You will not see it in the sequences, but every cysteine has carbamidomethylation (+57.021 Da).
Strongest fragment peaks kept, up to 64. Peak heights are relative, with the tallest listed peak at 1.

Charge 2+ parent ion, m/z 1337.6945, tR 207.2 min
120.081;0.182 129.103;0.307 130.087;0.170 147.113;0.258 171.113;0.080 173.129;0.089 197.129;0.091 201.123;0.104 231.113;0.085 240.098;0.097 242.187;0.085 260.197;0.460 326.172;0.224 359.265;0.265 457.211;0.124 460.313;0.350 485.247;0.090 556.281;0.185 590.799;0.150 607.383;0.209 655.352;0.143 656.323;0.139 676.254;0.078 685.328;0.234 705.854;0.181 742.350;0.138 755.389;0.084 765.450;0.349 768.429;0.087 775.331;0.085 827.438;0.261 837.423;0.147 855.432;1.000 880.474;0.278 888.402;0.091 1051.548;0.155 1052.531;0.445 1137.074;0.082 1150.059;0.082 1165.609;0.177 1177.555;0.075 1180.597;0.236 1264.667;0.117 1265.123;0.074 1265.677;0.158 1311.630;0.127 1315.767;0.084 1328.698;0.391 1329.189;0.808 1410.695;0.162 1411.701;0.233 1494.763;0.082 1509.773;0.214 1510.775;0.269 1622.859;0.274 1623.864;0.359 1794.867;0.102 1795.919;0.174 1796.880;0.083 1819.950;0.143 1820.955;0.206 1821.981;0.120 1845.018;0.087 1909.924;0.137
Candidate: EQARAEGIPVEMVVIGDDSAFTVLK
Match probability: 0.99
PTMs: none; Calculated mass: 2673.3684 Da; Share of listed intensity explained: 88%; Backbone bonds with an ion: 18 of 24; Precursor neutral mass: 2673.374 Da
Peak annotations: 855.432 -> b8+; 1329.189 -> parent-NH3++; 260.197 -> y2+; 1052.531 -> y10+; 1328.698 -> parent-H2O++; 1623.864 -> b15+ isotope; 460.313 -> y4+; 765.450 -> y7+; 129.103 -> y1-H2O+; 880.474 -> y8+; 1622.859 -> b15+; 1510.775 -> b14+ isotope; 359.265 -> y3+; 827.438 -> a8+; 147.113 -> y1+; 1180.597 -> b11+; 685.328 -> b6+; 1411.701 -> b13+ isotope; 326.172 -> internal-PVE; 1509.773 -> b14+; 607.383 -> y5+; 1820.955 -> y17+ isotope; 556.281 -> b5+; 120.081 -> F immonium; 705.854 -> b13++; 1165.609 -> y11+; 130.087 -> y1-NH3+; 1410.695 -> b13+; 1265.677 -> y12+ isotope; 1051.548 -> b10+; 837.423 -> b8-H2O+; 655.352 -> internal-PVEMVV; 1819.950 -> y17+; 656.323 -> b12++; 742.350 -> b7+; 1909.924 -> b18+; 1311.630 -> b12+; 457.211 -> internal-PVEM; 1264.667 -> y12+; 201.123 -> internal-TV; 240.098 -> b2-H2O+; 197.129 -> internal-PV; 485.247 -> b4+; 173.129 -> internal-TV-CO; 242.187 -> y2-H2O+; 755.389 -> b14++; 1150.059 -> b22-NH3++; 171.113 -> internal-GI

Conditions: Species of origin: Homo sapiens. Conditions of this sample: method: Q Exactive, LC-MS/MS. Protease: trypsin. Ion dissociation was performed by HCD.